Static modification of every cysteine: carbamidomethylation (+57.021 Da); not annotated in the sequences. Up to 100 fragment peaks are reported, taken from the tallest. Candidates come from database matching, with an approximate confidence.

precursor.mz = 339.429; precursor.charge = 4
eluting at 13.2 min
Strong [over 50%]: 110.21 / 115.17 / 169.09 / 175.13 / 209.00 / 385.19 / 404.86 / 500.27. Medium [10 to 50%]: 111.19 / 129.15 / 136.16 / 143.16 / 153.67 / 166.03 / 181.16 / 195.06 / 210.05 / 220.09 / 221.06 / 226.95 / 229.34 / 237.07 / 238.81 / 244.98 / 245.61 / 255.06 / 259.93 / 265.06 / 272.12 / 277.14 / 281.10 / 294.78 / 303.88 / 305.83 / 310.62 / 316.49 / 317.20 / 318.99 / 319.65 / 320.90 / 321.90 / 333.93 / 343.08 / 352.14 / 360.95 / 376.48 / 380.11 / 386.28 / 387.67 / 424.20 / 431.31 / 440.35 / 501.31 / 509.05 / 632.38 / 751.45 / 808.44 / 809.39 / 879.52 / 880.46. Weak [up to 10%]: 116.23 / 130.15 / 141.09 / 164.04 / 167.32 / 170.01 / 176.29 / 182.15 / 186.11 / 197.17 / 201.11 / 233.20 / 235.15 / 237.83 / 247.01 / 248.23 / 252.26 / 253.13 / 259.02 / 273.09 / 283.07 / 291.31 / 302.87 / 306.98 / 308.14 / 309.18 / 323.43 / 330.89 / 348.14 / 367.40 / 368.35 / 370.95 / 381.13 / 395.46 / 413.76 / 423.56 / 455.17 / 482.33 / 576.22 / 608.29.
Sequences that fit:
1. AAPVHAGGGHDLPR (high)
Mods: none; Formula: C58H91N21O17; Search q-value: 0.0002; Protein: Transcriptional regulator PpsR (ppsR, A0A1S1P639); Location: 397-410; Organism: Methylorubrum extorquens; Neutral mass: 1353.687 Da; Order not fixed by the main ion series: P3-V4, G8-H10
Peak labels: 110.21 [immonium H] | 115.17 [a2+] | 143.16 [b2+] | 175.13 [y1+] | 238.81 [b5++] | 272.12 [y2+] | 302.87 [b7++] | 376.48 [y7++] | 385.19 [y3+] | 386.28 [y3+ isotope] | 404.86 [y8++] | 440.35 [y9++] | 482.33 [y4-H2O+] | 500.27 [y4+] | 501.31 [y4+ isotope] | 509.05 [y10++] | 751.45 [y7+] | 808.44 [y8+] | 809.39 [y8+ isotope] | 879.52 [y9+]

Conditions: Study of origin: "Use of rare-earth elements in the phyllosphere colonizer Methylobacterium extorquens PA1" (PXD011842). The sample under study is from Methylorubrum extorquens PA1. The study examines how rare-earth elements such as La3+ regulate methanol dehydrogenases and other proteins in the phyllosphere bacterium Methylobacterium extorquens PA1. Proteomes of bacteria recovered from Arabidopsis thaliana leaves (in planta) were compared with those of bacteria grown on plates, and La3+-regulated proteins were identified in defined media. Conditions of this sample: strain: PA1; material: bacterial cells. The digest was prepared with trypsin. MS/MS on Orbitrap Fusion, fragmentation by HCD. The fragment scans are low resolution (about ±0.5 m/z).